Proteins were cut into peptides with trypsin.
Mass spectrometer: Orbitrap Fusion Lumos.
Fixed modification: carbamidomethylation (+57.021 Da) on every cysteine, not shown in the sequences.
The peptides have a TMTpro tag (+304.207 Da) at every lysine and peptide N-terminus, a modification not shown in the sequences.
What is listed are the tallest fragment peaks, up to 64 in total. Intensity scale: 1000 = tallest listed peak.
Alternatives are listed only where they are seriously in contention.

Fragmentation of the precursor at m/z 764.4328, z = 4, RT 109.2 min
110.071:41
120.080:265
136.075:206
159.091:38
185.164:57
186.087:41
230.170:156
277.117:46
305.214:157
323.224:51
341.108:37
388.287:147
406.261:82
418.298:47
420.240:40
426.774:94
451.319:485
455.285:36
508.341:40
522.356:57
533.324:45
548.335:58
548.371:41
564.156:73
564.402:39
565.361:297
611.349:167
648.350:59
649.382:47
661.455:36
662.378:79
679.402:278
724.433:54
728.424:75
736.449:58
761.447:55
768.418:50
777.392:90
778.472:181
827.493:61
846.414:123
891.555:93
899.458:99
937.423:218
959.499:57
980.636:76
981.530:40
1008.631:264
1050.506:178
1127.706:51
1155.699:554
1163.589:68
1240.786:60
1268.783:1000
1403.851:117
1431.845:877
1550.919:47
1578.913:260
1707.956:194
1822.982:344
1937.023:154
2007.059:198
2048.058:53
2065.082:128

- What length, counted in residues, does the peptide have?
  Residue count: 19.

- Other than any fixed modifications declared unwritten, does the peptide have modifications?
  None to report.

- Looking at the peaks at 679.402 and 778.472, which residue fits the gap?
  The residue mass of valine (V) is 99.068, which matches the gap of 99.070.

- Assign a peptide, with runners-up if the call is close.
  KDGVFLYFEDNAGVIVNNK
Confidence in the match: very strong, 99%
Other contenders: none close

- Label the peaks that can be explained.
  451.319  y1
565.361  y2
679.402  y3
778.472  y4
891.555  y5
426.774  b2 2+
455.285  b3 2+
1008.631  b4
1155.699  b5
1268.783  b6
1431.845  b7
1578.913  b8
1707.956  b9
1822.982  b10
1937.023  b11
2065.082  b13
548.335  y2-NH3
662.378  y3-NH3
761.447  y4-NH3
2048.058  b13-NH3
980.636  a4
1127.706  a5
1240.786  a6
1403.851  a7
1550.919  a8
186.087  internal-NA
277.117  internal-FE
120.080  imm. F
136.075  imm. Y
305.214  tag ion
Another precursor seems to contribute: DIDECILFGAEICK (3+), giving b2 533.324, y2 611.349, b3 648.350, y3 724.433, b4 777.392, b5 937.423, y6 981.530, b6 1050.506, b7 1163.589